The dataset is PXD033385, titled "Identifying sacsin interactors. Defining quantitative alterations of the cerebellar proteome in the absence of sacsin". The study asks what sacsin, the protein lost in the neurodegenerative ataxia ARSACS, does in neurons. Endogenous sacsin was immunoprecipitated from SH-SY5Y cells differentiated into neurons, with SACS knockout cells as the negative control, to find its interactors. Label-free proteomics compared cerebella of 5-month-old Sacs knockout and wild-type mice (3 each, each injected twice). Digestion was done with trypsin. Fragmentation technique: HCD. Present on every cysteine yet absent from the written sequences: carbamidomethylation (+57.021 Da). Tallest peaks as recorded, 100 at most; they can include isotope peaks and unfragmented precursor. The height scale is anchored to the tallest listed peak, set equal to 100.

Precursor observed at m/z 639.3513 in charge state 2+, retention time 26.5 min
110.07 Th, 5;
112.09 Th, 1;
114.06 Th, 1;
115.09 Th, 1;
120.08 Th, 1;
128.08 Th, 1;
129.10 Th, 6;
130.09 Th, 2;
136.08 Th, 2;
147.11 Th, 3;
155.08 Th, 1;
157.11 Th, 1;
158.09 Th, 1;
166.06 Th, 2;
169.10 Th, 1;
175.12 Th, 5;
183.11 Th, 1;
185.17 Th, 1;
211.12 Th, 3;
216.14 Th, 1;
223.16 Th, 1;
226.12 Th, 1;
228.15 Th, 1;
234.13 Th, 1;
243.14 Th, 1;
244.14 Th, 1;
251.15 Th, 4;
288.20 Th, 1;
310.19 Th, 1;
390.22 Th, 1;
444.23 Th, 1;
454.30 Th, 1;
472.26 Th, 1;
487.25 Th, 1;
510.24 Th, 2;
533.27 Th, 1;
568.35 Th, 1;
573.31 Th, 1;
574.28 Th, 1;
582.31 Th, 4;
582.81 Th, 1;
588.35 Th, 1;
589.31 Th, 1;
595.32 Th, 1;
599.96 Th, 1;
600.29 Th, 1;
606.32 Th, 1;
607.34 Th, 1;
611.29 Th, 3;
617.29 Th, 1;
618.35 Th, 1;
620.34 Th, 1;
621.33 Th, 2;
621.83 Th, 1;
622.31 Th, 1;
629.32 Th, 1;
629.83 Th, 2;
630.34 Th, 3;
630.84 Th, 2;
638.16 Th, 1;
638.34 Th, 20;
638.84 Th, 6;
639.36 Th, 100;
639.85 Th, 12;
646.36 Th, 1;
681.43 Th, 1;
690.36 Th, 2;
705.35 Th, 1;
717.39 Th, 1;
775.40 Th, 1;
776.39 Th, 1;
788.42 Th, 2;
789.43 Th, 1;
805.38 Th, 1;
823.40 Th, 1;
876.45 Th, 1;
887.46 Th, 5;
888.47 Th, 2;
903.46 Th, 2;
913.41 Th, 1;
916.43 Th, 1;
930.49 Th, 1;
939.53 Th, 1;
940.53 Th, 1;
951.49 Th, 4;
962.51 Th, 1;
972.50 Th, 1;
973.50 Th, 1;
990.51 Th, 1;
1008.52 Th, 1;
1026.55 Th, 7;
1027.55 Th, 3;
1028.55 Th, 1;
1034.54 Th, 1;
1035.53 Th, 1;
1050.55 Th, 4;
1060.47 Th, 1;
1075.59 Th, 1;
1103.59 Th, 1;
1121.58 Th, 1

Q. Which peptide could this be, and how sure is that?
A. ARVYAEVNSLR 99%

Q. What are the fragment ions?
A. precursor++ at 639.36, precursor++ isotope at 639.85, y1 at 175.12, y8 at 951.49, y9 at 1050.55, b2-NH3 at 211.12, precursor-H2O++ at 630.34, y7 at 788.42, imm Y at 136.08, b6 at 690.36, b8 at 903.46, b10 at 1103.59, y5 at 588.35, y7 isotope at 789.43, a10 at 1075.59, b9 at 990.51, b2 at 228.15, b3-NH3 at 310.19, b9-H2O at 972.50, y6 at 717.39, y1-NH3 at 158.09, imm R-NH3 at 112.09, a9 at 962.51, y10-NH3++ at 595.32, b9-NH3++ at 487.25, y2 at 288.20, y1-H2O at 157.11, y4-NH3 at 472.26